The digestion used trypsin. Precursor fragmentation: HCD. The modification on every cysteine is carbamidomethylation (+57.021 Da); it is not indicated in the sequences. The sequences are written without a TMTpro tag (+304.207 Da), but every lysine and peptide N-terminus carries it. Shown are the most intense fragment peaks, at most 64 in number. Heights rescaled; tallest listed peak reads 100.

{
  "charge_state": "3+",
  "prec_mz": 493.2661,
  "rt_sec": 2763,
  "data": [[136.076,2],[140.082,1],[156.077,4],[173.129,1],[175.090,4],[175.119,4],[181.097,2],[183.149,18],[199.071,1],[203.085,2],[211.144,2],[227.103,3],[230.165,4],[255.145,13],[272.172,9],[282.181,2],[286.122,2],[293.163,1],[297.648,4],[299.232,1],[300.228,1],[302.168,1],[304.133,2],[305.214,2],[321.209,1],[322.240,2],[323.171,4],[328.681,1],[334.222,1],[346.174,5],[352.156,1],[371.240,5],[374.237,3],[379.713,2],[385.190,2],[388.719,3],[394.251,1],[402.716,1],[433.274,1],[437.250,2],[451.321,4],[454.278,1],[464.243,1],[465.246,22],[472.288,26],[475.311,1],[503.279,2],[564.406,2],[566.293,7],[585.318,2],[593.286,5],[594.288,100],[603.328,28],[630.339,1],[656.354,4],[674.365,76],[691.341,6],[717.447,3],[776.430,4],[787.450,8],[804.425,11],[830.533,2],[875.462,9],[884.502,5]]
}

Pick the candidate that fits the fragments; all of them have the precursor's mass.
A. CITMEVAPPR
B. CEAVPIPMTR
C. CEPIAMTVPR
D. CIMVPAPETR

Pick C, CEPIAMTVPR.

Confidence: firm, 99%
Interpreted peaks:
b2	594.288
y6	674.365
y5	603.328
y4	472.288
b1	465.246
internal PI-CO	183.149
y2-NH3	255.145
b4	804.425
y2	272.172
b5	875.462
y7	787.450
a2	566.293
b3	691.341
y8	884.502
y3	371.240
a4	776.430
internal AM-CO	175.090
y6-H2O	656.354
y1	175.119
internal EP	227.103
internal PI	211.144
internal AMT	304.133
internal AMT-H2O	286.122
tag ion	305.214
y5-H2O	585.318
internal AM	203.085
a1	437.250
internal PIA	282.181
y5-H2O++	293.163
y6-H2O++	328.681
y4-H2O	454.278
y5++	302.168